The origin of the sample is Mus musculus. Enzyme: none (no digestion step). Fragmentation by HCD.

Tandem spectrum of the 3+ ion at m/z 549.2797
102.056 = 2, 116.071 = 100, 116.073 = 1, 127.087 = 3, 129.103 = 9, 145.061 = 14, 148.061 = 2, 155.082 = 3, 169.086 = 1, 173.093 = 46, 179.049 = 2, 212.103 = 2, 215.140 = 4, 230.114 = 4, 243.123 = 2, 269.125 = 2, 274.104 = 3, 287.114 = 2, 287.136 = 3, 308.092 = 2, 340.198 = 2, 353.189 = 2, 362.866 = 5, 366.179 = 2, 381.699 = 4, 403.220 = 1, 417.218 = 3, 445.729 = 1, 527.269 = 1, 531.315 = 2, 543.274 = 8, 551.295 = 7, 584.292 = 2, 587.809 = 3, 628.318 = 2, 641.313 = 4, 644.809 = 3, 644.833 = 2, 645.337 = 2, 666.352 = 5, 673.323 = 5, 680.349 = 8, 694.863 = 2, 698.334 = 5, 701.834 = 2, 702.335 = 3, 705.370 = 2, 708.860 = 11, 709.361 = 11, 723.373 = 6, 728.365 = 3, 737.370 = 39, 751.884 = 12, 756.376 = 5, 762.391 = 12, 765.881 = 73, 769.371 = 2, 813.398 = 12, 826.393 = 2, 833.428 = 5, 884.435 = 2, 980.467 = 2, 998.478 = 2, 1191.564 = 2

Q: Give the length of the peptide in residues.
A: 22 residues.

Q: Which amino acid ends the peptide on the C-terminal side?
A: Residue: proline (P).

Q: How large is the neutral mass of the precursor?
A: 1644.817 Da, calculated as (m/z − 1.00728) × 3.

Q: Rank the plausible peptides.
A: {"KGPGPGGPGGAGGARGGAGGGP": 0.99}

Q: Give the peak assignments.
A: {"y1": 116.071, "b21 2+": 765.881, "y2": 173.093, "b20 2+": 737.370, "y11": 813.398, "b10": 762.391, "b19 2+ isotope": 709.361, "b19 2+": 708.860, "p-H2O 3+": 543.274, "b18 2+": 680.349, "b7": 551.295, "y10": 756.376, "b11": 833.428, "b10 2+": 381.699, "y3": 230.114, "b20-H2O 2+": 728.365, "y2-H2O": 155.082, "y4": 287.136, "b11 2+": 417.218, "b15 2+": 587.809, "b9 2+": 353.189, "y4-H2O": 269.125, "internal PGPGG": 366.179, "y8": 628.318, "b9": 705.370, "y14": 998.478, "y3-H2O": 212.103, "y12": 884.435, "b17 2+ isotope": 645.337, "b4": 340.198, "b17 2+": 644.833, "b12 2+": 445.729}

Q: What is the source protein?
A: Neurogranin (Nrgn, P60761), residues 54 to 75.

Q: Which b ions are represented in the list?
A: b4, b7, b9, b10, b11, b12, b15, b17, b18, b19, b20 and b21.

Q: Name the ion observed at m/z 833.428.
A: m/z 833.428 is assigned as b11, that is, the first 11 residues (KGPGPGGPGGA), charge 1+.